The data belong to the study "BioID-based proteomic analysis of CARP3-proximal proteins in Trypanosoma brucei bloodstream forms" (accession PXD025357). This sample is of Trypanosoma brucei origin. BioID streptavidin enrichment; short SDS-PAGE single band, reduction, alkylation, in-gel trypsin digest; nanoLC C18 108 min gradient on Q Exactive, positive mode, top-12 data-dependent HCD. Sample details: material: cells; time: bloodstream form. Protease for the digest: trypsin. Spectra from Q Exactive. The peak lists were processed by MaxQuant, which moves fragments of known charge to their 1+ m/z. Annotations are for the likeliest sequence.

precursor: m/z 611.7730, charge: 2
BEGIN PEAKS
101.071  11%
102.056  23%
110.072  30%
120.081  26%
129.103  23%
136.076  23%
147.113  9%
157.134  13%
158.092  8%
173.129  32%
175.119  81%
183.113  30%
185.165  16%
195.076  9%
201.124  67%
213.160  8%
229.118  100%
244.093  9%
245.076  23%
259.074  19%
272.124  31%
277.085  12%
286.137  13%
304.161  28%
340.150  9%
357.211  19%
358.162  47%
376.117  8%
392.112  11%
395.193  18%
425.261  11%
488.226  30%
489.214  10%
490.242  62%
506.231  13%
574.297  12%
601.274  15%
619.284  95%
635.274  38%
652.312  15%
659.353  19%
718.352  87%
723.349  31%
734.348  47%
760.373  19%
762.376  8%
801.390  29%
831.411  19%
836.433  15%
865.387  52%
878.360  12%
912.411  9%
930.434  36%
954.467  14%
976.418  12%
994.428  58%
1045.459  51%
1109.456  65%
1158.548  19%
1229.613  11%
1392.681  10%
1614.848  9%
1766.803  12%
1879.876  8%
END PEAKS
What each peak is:
- y1, 175.119
- y2, 304.161
- y3, 490.242
- y4, 619.284
- y5, 718.352
- y6, 865.387
- y7, 994.428
- y8, 1109.456
- b2, 229.118
- b3, 358.162
- y1-NH3, 158.092
- y4-H2O, 601.274
- y6-CH4SO, 801.390
- y7-CH4SO, 930.434
- y7-H2O, 976.418
- y8-CH4SO, 1045.459
- b3-H2O, 340.150
- a2, 201.124
- internal-DE, 245.076
- internal-EM(ox)-H2O, 259.074
- internal-EM(ox), 277.085
- internal-DEM(ox), 392.112
- imm E, 102.056
Candidate: LDEM(ox)VEWER - 98%
Calculated monoisotopic mass: 1221.5336 Da
Precursor mass error: -1.8 ppm
Explained intensity: 58%
Backbone bonds with an ion: 8 of 8
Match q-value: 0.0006
Protein match: Sodium stibogluconate resistance protein (Tb07.27E10.660, Q57ZF5)
Location: 51-59
Residues the ladder does not order: none